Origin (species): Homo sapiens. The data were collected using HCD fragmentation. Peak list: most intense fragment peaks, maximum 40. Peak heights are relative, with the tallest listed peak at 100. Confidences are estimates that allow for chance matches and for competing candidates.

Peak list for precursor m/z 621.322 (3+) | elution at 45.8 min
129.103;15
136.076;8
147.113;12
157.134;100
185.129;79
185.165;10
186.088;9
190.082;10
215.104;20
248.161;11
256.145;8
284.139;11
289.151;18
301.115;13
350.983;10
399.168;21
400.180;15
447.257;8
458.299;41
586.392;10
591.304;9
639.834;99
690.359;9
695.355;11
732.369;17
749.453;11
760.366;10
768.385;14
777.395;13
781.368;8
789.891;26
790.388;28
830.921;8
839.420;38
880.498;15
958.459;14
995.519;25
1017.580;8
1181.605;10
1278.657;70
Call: ALVDGQPWDMYKPLTK, probability 99%
PTMs: none | Chemical formula: C86H132N20O24S | Calculated monoisotopic mass: 1860.9444 Da | Explained intensity: 83% | Cleavages seen: 12 of 15 | Protein: Large ribosomal subunit protein mL39 (MRPL39, Q9NYK5) | Location: 106-121 | Neutral mass: 1860.944 Da | Stretches of unproven order: A1-L2, G5-Q6, P13-L14
Explained peaks:
- y1-H2O+, 129.103
- imm. Y, 136.076
- y1+, 147.113
- a2+, 157.134
- b2+, 185.129
- int(GQ), 186.088
- int(VD), 215.104
- y2+, 248.161
- int(PW-CO), 256.145
- int(PW), 284.139
- int(DGQ), 301.115
- int(PWD), 399.168
- y4+, 458.299
- y5+, 586.392
- y9++, 591.304
- y10++, 639.834
- y11-NH3++, 695.355
- y12++, 732.369
- y6+, 749.453
- y13-NH3++, 781.368
- y13++, 789.891
- y13++ isotope, 790.388
- y14++, 839.420
- y7+, 880.498
- y8+, 995.519
- y9+, 1181.605
- y10+, 1278.657